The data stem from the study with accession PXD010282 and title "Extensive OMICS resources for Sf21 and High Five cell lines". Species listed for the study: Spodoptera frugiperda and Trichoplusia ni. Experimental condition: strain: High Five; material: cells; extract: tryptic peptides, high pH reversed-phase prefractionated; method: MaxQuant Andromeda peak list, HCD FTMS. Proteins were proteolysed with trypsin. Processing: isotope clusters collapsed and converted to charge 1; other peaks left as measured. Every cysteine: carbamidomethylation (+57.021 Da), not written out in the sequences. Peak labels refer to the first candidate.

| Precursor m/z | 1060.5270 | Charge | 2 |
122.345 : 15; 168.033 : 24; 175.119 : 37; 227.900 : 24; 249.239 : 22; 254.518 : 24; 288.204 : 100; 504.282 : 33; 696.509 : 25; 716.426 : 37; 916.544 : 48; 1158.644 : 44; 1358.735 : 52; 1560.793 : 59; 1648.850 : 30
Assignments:
mz,ion
175.119,y1
288.204,y2
504.282,y4
716.426,y6
916.544,y8
1158.644,y10
1358.735,y12
1560.793,y14
Interpretation: ISGSQSSDAENQSLVLTDLR
Confidence: good
Alternatives: none found
Mods: none | Chemical formula: C86H146N26O36 | Matched intensity: 71% | Bond coverage: 8 of 19 | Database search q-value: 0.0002 | Source protein: Leucine-rich repeat flightless-interacting protein 2 isoform X1 (LOC113504453, A0A7E5WP99) | Stretches of unproven order: I1-S6, S7-D8, A9-E10, N11-Q12, S13-L14, V15-L16, T17-D18